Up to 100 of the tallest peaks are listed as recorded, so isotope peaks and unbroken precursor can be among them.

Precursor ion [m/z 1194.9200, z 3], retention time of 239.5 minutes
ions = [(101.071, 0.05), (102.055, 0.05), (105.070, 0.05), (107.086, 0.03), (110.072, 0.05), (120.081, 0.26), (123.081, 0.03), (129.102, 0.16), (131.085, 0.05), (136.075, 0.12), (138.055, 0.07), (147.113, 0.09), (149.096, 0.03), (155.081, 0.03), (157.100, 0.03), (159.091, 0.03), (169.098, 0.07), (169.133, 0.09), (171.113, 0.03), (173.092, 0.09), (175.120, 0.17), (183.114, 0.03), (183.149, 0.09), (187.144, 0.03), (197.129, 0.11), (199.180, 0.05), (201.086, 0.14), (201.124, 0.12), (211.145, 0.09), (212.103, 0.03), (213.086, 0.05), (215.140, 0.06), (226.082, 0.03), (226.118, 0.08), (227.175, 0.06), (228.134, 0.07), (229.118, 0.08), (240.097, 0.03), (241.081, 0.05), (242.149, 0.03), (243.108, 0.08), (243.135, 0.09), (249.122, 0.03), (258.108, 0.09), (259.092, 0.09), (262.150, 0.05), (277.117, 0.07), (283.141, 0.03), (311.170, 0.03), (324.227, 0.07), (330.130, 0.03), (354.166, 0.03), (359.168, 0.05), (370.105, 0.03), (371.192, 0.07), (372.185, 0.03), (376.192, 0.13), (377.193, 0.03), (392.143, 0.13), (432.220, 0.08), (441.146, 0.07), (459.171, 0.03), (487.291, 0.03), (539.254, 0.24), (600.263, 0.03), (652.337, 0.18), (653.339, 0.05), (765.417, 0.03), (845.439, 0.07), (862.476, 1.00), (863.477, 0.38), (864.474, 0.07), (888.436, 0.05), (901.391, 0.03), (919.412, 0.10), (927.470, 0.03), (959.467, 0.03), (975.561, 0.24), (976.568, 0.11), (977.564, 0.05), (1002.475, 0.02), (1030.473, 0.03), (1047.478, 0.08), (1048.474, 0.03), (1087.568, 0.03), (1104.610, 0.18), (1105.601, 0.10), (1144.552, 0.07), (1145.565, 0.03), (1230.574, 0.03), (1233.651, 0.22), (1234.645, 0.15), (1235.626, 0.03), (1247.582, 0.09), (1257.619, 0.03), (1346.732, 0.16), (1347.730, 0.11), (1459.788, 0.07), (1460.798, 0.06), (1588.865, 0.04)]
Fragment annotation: 175.120 [y1] | 262.150 [y2] | 376.192 [y3] | 539.254 [y4] | 652.337 [y5] | 765.417 [y6] | 862.476 [y7] | 975.561 [y8] | 1104.610 [y9] | 1233.651 [y10] | 1346.732 [y11] | 1459.788 [y12] | 1588.865 [y13] | 201.086 [b2] | 330.130 [b3] | 459.171 [b4] | 919.412 [b8] | 1047.478 [b9] | 1247.582 [b11] | 359.168 [y3-NH3] | 845.439 [y7-NH3] | 1087.568 [y9-NH3] | 901.391 [b8-H2O] | 1230.574 [b11-NH3] | 173.092 [a2] | 183.114 [int(TV-H2O)] | 183.149 [int(LP-CO)] | 199.180 [int(LL-CO)] | 201.124 [int(TV)] | 211.145 [int(LP)] | 215.140 [int(EL-CO)] | 227.175 [int(LL)] | 229.118 [int(DL)] | 240.097 [int(QE-H2O)] | 241.081 [int(EE-H2O)] | 243.135 [int(EL)] | 249.122 [int(EF-CO)] | 258.108 [int(QE)] | 259.092 [int(EE)] | 277.117 [int(EF)] | 324.227 [int(LPI)] | 371.192 [int(QEL)] | 392.143 [int(FED)] | 487.291 [int(PILY)] | 101.071 [imm(Q)] | 102.055 [imm(E)] | 120.081 [imm(F)] | 136.075 [imm(Y)] | 377.193 [y3 iso1] | 653.339 [y5 iso1] | 863.477 [y7 iso1] | 864.474 [y7 iso2] | 976.568 [y8 iso1] | 977.564 [y8 iso2] | 1048.474 [b9 iso1] | 1234.645 [y10 iso1] | 1347.730 [y11 iso1] | 1460.798 [y12 iso1]
Candidates: {"AEEEFNKAQTVFEDLN(deam)QELLEELPILYNSR": "low, 55%", "AEEEFNKAQTVFEDLNQ(deam)ELLEELPILYNSR": "very low, 35%", "AEEEFNKAQTVFEDLNQELLEELPILYNSR as its M+1 isotope": "very low, 5%"}
Protein's organism: Homo sapiens

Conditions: The specimen is from Homo sapiens. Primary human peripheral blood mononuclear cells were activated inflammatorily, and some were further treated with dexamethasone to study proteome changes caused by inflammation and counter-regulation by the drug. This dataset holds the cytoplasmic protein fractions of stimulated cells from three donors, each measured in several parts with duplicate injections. Conditions of this sample: material: peripheral blood mononuclear cells; treatment: inflammatory stimulation; extract: cytoplasmic protein fraction; method: Q Exactive, shotgun LC-MS/MS. Peptides were generated by digestion with trypsin. Frag. method: HCD.